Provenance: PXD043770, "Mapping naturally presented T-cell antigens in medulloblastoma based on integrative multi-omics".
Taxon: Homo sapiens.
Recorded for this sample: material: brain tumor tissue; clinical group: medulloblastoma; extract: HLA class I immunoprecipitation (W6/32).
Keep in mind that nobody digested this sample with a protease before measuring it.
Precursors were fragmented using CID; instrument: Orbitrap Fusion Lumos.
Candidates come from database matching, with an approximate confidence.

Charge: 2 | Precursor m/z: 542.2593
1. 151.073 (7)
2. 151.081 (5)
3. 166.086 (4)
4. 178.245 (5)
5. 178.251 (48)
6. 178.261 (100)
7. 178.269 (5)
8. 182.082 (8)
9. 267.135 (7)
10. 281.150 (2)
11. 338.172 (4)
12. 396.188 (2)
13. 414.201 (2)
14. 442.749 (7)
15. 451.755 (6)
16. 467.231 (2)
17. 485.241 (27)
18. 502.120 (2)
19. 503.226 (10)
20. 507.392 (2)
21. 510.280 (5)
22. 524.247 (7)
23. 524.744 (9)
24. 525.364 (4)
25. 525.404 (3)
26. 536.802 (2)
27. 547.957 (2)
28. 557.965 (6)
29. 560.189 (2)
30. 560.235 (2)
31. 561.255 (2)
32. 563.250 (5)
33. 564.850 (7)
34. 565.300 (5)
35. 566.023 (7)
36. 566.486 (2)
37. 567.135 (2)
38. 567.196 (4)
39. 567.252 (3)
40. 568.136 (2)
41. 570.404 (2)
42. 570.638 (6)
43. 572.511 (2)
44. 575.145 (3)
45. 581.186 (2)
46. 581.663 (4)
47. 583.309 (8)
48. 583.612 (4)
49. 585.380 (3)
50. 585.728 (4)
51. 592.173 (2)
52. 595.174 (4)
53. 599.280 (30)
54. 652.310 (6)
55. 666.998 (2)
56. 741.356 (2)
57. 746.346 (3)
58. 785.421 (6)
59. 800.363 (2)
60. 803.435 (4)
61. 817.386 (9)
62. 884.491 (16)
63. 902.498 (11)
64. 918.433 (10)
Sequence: EVNAGQFATF (almost certain)
PTMs: none | Calculated monoisotopic mass: 1082.5033 Da | Precursor error: +0.7 ppm | Matched intensity: 23% | Cleavages seen: 6 of 9 | Protein: Receptor-type tyrosine-protein phosphatase mu (PTPRM, P28827) | Location: 195-204
Peak assignments: y1+ 166.086 | y2+ 267.135 | y3+ 338.172 | b4-H2O+ 396.188 | b4+ 414.201 | y4-H2O+ 467.231 | y4+ 485.241 | b6+ 599.280 | y6-H2O+ 652.310 | y7+ 741.356 | b7+ 746.346 | b8-NH3+ 800.363 | b8+ 817.386 | b9+ 918.433